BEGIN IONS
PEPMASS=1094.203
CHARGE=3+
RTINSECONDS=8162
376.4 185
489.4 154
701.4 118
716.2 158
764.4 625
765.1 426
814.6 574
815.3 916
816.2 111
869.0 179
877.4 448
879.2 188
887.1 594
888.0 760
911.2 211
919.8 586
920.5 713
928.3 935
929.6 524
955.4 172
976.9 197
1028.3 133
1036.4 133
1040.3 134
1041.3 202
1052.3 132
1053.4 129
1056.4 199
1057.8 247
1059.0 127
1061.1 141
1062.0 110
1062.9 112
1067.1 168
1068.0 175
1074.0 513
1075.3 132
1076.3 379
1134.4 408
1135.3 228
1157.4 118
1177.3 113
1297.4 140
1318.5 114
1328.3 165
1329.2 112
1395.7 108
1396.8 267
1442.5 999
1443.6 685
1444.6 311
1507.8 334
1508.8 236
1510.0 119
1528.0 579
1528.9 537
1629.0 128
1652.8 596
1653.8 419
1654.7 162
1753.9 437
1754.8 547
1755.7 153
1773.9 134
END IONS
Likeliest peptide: (tmt)-ASGDYDNDC(cam)TNPITPLC(cam)TQPDQVIK(tmt) (90%)
Mods: a TMT 6/10/11-plex tag on the N-terminus, carbamidomethylation on C9, carbamidomethylation on C17 and a TMT 6/10/11-plex tag on K25
Formula: C133[13C]8H224N34[15N]2O49S2
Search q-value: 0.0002
Organism: Homo sapiens
Ions assigned: 376.4 y1 | 489.4 y2 | 716.2 y10++ | 815.3 y12++ | 877.4 b14++ | 911.2 y14-H2O++ | 920.5 y14++ | 1062.9 b17++ | 1177.3 b19++ | 1396.8 b23++ | 1442.5 b11 | 1443.6 b11 isotope | 1528.0 y11 | 1528.9 y11 isotope | 1629.0 y12 | 1652.8 b13 | 1653.8 b13 isotope | 1753.9 b14 | 1754.8 b14 isotope

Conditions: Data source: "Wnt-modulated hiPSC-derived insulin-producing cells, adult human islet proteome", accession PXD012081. The origin of the sample is Homo sapiens. The sample: run type: fraction series; material: hiPSC-derived pancreatic endocrine cells and adult pancreatic islets (mixed in TMT pool); extract: basic pH reversed-phase peptide fraction. The sample was digested using trypsin. The measurements used Orbitrap Fusion as the mass spectrometer and CID for fragmentation. Expect fragment mass errors of up to 0.5 m/z.